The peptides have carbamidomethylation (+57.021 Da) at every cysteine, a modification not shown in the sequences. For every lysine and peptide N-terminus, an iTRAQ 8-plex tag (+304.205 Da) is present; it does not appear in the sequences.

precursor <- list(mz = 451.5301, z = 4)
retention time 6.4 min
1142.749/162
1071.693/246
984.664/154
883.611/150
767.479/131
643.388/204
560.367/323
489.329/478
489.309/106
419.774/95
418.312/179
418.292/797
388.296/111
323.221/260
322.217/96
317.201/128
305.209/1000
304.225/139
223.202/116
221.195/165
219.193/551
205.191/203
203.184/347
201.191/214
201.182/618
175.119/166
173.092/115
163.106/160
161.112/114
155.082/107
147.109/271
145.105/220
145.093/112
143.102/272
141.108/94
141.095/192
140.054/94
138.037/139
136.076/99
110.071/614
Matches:
1) IAATASTKK (confidence 99%)
Modified residues: only the fixed ones
Precursor error: -26.6 ppm
Explained intensity: 34%
Backbone bonds with an ion: 7 of 8
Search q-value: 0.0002
Neutral mass: 1802.091 Da
Peak assignments:
m/z 305.209: cleaved tag
m/z 418.292: b1
m/z 489.329: b2
m/z 560.367: b3
m/z 1071.693: y4
m/z 1142.749: y5
m/z 984.664: y3
m/z 883.611: y2

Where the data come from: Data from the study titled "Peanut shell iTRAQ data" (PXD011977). The sample comes from Arachis hypogaea. Protein cleavage by trypsin. The experiment used TripleTOF 5600 as its mass spectrometer.